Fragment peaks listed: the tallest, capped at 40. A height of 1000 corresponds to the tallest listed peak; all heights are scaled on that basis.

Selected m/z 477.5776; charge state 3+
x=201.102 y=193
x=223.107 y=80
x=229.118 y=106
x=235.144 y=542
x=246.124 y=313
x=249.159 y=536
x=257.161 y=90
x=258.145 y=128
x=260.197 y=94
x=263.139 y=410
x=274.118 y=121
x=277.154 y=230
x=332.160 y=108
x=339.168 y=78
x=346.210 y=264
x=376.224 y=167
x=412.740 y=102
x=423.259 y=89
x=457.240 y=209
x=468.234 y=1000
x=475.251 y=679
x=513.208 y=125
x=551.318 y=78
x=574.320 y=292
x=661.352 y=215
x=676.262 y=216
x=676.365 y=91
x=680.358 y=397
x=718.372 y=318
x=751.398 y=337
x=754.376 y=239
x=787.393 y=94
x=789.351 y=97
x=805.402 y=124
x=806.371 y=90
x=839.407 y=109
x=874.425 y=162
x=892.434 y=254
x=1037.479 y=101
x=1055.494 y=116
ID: VYIYSSGSVEAQK - very high
Chemical formula: C64H99N15O22; Bonds covered: 9 of 12; Precursor neutral mass: 1429.711 Da; Order not fixed by the main ion series: V1-Y2, A11-K13
Fragment matches: 346.210 is y3, 475.251 is y4, 574.320 is y5, 661.352 is y6, 718.372 is y7, 805.402 is y8, 892.434 is y9, 1055.494 is y10, 263.139 is b2, 376.224 is b3, 257.161 is y2-H2O, 258.145 is y2-NH3, 457.240 is y4-H2O, 787.393 is y8-H2O, 874.425 is y9-H2O, 1037.479 is y10-H2O, 235.144 is a2, 229.118 is internal VE, 249.159 is internal YI-CO, 277.154 is internal YI

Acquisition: The sample originates from Homo sapiens. Experimental condition: material: exosomes (extracellular vesicles) from AML blasts; clinical group: acute myeloid leukemia; method: LC-MS/MS, Q Exactive. Protein digestion was performed with trypsin. Fragmentation: HCD.